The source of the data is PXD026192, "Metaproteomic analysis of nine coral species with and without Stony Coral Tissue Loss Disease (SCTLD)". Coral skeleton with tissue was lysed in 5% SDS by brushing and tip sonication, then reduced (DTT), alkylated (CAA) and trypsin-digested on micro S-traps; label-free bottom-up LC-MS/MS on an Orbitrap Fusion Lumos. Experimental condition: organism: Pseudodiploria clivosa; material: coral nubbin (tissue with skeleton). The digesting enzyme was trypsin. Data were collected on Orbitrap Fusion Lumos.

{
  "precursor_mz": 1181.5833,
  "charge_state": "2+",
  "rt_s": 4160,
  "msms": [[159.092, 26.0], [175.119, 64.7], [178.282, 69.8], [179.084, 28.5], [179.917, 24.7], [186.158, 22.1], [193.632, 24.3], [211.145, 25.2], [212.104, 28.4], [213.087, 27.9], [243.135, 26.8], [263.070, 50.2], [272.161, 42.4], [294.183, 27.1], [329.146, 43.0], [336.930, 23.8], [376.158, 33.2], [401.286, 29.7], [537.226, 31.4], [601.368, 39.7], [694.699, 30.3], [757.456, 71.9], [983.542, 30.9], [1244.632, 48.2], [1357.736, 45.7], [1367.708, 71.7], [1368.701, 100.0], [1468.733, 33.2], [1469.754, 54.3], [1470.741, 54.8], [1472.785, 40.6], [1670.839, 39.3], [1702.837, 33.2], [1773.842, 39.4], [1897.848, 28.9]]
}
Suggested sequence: QEAFLADDN[Deamidated]LGDSLDGVEALIR
Chance of being right: 90%
Mods: deamidation on N9
Chemical formula: C101H160N26O39
Calculated monoisotopic mass: 2361.1336 Da
Precursor mass error: +7.8 ppm
Cleavages seen: 10 of 21
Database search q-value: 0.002
Residues the ladder does not order: Q1-A3, F4-L5, G11-D15, G16-V17, E18-A19
Assignments:
y1	175.119
b3	329.146
y3	401.286
y5	601.368
y7	757.456
y12	1244.632
y13	1357.736
y14	1472.785
y16	1702.837
y17	1773.842